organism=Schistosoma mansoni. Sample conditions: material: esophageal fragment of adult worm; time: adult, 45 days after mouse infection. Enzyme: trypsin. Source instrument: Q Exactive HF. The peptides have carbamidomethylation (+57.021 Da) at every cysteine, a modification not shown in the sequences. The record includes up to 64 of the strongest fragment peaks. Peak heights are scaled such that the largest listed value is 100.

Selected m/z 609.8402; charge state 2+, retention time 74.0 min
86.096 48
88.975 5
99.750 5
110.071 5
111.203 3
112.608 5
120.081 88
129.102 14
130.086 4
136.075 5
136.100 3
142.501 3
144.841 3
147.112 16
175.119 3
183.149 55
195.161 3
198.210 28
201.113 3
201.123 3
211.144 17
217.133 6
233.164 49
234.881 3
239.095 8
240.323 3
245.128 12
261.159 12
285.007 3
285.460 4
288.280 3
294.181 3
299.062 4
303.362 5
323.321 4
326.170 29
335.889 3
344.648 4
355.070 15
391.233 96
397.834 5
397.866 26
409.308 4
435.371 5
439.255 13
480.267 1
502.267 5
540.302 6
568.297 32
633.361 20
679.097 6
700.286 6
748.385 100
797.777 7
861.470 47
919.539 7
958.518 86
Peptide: FLPIDLEPFK
Confidence in the match: 0.99
Elemental formula: C61H91N11O15
Matched intensity: 78%
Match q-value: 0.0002
From protein: NADH dehydrogenase [ubiquinone] 1 beta subcomplex subunit 6 (G4VSL8)
Location: 40-49
Precursor neutral mass: 1217.666 Da
Labelled peaks: 86.096 imm. L/I, 120.081 imm. F, 129.102 y1-H2O, 130.086 y1-NH3, 147.112 y1, 183.149 internal LP-CO, 211.144 internal LP, 217.133 internal PF-CO, 233.164 a2, 245.128 internal PF, 261.159 b2, 294.181 y2, 326.170 internal PID, 391.233 y3, 439.255 internal LPID, 502.267 y4-H2O, 568.297 internal PIDLE, 633.361 y5, 748.385 y6, 861.470 y7, 958.518 y8